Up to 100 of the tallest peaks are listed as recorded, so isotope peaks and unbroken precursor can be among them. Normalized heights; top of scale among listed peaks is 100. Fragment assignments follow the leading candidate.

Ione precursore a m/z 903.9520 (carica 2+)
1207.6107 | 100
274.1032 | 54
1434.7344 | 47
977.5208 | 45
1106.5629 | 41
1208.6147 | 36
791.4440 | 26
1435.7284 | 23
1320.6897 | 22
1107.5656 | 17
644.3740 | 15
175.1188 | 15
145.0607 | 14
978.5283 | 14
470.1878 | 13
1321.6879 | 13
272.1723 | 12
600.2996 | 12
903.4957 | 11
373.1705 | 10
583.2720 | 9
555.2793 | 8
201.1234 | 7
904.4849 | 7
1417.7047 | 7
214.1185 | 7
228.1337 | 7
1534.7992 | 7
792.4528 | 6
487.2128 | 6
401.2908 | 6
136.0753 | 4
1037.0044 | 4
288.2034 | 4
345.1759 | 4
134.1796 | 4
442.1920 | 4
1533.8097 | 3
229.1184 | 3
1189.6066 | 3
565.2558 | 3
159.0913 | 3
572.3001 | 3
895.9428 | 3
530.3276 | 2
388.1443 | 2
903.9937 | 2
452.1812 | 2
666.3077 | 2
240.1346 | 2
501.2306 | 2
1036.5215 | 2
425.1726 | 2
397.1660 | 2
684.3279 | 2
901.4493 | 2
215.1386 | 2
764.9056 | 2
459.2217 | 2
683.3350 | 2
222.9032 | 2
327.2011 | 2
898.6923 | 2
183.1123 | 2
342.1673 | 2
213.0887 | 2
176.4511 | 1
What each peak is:
1207.6107: y9
274.1032: b3
1434.7344: y11
977.5208: y7
1106.5629: y8
1208.6147: y9 M+1
791.4440: y6
1435.7284: y11 M+1
1320.6897: y10
1107.5656: y8 M+1
644.3740: y5
175.1188: y1
145.0607: b2
978.5283: y7 M+1
470.1878: b5-NH3
1321.6879: y10 M+1
600.2996: b6
373.1705: b4
583.2720: b6-NH3
201.1234: int EV-CO
1417.7047: y11-NH3
214.1185: int VN
228.1337: int NL
792.4528: y6 M+1
487.2128: b5
401.2908: y3
288.2034: y2
345.1759: a4
1533.8097: y12
229.1184: int EV
1189.6066: y9-H2O
159.0913: imm W
572.3001: a6
530.3276: y4
684.3279: b7-NH3
215.1386: int LT
459.2217: a5
683.3350: b7-H2O
327.2011: int VNL
Interpretation: SGEVNLTEWFNELLR (almost certain)
Modified residues: none
Calculated mass: 1805.8948 Da
Error: -3.0 ppm
Cleavages seen: 13 of 14
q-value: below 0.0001
From protein: site-specific DNA-methyltransferase (adenine-specific) (Pden_1525, A1B281)
Residues: 264-278

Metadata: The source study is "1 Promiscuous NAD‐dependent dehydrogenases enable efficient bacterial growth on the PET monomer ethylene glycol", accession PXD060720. Sample: Paracoccus denitrificans SD1. Recorded for this sample: material: cells. Protease for the digest: trypsin. The spectra come from Orbitrap Exploris 480, and fragmentation was by HCD.